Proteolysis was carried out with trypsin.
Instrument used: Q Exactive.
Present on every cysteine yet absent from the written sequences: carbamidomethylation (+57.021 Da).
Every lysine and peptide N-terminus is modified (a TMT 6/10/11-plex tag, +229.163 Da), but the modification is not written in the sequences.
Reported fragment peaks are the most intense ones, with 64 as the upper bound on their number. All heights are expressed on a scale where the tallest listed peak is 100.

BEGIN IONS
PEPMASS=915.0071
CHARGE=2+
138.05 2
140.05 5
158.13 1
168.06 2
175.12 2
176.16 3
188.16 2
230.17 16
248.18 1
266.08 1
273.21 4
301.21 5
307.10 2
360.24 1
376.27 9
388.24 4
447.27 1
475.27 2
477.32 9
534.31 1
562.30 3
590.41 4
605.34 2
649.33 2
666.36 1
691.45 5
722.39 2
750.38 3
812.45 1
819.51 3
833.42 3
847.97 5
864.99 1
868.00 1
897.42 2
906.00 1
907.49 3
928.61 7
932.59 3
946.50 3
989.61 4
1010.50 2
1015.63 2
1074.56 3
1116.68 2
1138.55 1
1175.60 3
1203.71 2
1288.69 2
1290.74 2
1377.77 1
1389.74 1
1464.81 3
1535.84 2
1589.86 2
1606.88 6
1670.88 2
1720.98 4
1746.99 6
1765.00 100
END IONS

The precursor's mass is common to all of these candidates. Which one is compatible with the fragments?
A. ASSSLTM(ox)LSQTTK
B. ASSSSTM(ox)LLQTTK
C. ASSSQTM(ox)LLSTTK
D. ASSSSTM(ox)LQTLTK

Selected: D, ASSSSTM(ox)LQTLTK.

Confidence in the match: confident, 99%
Fragment assignments:
230.17,whole tag
376.27,y1
477.32,y2
691.45,y4
301.21,b1
590.41,y3
388.24,b2
273.21,a1
562.30,b4
1074.56,b9-CH4SO
1464.81,y12-CH4SO
932.59,y6
750.38,b6
819.51,y5
833.42,b7-CH4SO
1175.60,b10-CH4SO
946.50,b8-CH4SO
475.27,b3
1015.63,y7-CH4SO
649.33,b5
897.42,b7
1010.50,b8
1116.68,y8-CH4SO
1203.71,y9-CH4SO
722.39,a6
1290.74,y10-CH4SO
1288.69,b11-CH4SO
1377.77,y11-CH4SO
906.00,precursor-H2O++
1389.74,b12-CH4SO
447.27,a3
534.31,a4
360.24,a2
1138.55,b9